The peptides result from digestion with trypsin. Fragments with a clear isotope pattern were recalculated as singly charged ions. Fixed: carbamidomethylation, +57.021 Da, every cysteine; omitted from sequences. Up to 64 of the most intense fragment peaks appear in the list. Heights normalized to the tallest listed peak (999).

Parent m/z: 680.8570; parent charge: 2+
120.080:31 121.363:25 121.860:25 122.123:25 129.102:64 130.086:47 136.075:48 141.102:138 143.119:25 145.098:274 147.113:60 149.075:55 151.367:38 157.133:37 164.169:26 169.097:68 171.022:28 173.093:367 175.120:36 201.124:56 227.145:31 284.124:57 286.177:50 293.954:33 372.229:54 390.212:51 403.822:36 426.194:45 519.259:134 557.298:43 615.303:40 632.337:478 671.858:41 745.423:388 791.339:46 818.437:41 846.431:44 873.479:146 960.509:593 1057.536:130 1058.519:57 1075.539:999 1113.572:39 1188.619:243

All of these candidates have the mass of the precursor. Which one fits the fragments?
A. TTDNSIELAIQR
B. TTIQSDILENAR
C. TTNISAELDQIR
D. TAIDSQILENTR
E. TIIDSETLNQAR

Best fit: D
Match counts for b and y ions: 2 for A, 1 for B, 1 for C, 11 for D and 1 for E.

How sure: 0.99
Assignments: 175.120 (y1), 390.212 (y3), 519.259 (y4), 632.337 (y5), 745.423 (y6), 873.479 (y7), 960.509 (y8), 1075.539 (y9), 1188.619 (y10), 173.093 (b2), 286.177 (b3), 615.303 (y5-NH3), 1057.536 (y9-H2O), 1058.519 (y9-NH3), 145.098 (a2), 671.858 (precursor-H2O^2)